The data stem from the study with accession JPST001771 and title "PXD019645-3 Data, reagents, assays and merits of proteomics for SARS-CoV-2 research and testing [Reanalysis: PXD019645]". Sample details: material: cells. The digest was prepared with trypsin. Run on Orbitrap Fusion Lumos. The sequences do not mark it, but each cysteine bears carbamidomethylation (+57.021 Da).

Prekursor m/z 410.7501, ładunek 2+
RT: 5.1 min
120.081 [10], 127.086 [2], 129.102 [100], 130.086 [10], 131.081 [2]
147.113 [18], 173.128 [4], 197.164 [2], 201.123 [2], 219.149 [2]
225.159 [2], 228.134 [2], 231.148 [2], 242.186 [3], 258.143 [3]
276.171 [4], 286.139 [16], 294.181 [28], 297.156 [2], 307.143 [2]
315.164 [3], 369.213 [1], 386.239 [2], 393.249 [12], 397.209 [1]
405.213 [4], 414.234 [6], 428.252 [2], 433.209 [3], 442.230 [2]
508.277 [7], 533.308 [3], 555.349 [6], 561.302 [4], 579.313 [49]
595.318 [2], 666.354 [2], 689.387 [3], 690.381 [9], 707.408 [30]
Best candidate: LKADVFK 99%
Mass error: +0.3 ppm
Cleavages seen: 6 of 6
Measured neutral mass: 819.486 Da
Stretches of unproven order: none
Identified fragments:
  147.113 y_1
  294.181 y_2
  393.249 y_3
  508.277 y_4
  579.313 y_5
  707.408 y_6
  242.186 b_2
  428.252 b_4
  129.102 y_1-H2O
  130.086 y_1-NH3
  276.171 y_2-H2O
  561.302 y_5-H2O
  690.381 y_6-NH3
  225.159 b_2-NH3
  286.139 int ADV
  315.164 int KAD
  414.234 int KADV
  433.209 int ADVF
  120.081 immonium F